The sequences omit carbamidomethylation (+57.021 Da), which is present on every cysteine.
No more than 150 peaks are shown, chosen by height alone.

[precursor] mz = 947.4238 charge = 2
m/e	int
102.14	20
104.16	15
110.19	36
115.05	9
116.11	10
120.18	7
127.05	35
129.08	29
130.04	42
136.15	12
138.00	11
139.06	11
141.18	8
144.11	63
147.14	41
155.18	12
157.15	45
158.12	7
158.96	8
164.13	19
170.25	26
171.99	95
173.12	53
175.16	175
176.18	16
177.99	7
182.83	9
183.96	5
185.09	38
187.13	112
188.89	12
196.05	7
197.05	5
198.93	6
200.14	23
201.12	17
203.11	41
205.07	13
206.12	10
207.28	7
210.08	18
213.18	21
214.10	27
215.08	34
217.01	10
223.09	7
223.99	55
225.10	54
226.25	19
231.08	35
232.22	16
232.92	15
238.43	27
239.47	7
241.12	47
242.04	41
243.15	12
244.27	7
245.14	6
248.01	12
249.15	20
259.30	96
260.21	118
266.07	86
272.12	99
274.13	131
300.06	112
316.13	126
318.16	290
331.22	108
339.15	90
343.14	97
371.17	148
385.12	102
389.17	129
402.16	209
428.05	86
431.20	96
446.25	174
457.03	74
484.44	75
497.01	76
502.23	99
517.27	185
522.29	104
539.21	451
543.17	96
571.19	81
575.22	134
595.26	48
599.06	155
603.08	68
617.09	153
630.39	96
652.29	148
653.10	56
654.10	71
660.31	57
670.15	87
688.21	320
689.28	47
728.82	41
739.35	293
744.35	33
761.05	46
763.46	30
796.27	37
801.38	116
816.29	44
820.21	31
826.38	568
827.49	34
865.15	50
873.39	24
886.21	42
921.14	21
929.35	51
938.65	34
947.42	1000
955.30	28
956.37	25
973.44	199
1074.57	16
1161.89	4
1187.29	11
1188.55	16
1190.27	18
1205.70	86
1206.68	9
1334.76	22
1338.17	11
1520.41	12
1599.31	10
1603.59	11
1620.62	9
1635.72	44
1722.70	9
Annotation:
- 175.16: y1 +R
- 274.13: y2 +V
- 402.16: y3 +Q
- 539.21: y4 +H
- 652.29: y5 +L
- 739.35: y6 +S
- 826.38: y7 +S
- 973.44: y8 +F
- 1074.57: y9 +T
- 1205.70: y10 +M
- 761.05: y13++ +GEE
- 1635.72: y14 +D
- 171.99: b2 +NG
- 431.20: b5 +SDG
- 820.21: b8 +EEM
- 921.14: b9 +T
- 1620.62: b15
- 385.12: y3-NH3
- 522.29: y4-NH3
- 1188.55: y10-NH3
- 241.12: b3-H2O
- 543.17: b6-NH3
- 1603.59: b15-NH3
- 144.11: a2
- 231.08: a3
- 653.10: y5 13C
- 827.49: y7 13C
- 1206.68: y10 13C
Top hit: NGSDGEEMTFSSLHQVR
ID confidence: confident, 99%
Competing matches: none in contention
Chemical formula: C77H120N24O30S | Explained intensity: 33% | Cleavages seen: 14 of 16 | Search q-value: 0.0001 | Order not fixed by the main ion series: N1-G2

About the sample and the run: Digestion of the proteins employed trypsin. For these measurements the instrument was Orbitrap Fusion Lumos. Fragments were measured at unit resolution, so match them within 0.5 m/z.